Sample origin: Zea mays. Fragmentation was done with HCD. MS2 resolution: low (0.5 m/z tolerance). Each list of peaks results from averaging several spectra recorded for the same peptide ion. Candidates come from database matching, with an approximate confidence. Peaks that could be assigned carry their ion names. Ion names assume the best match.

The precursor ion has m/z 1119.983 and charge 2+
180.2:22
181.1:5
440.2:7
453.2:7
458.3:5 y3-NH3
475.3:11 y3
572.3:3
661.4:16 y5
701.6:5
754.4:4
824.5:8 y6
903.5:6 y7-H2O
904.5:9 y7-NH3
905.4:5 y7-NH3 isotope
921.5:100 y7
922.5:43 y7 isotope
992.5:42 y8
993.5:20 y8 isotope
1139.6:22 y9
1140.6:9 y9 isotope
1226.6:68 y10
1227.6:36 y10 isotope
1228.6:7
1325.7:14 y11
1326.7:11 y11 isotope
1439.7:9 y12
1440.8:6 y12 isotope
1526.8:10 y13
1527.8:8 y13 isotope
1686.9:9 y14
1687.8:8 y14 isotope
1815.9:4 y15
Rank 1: LM[Oxidation]YEC[Carbamidomethyl]SNVSFAPYGENWR
ID confidence: confident
Backbone bonds with an ion: 12 of 17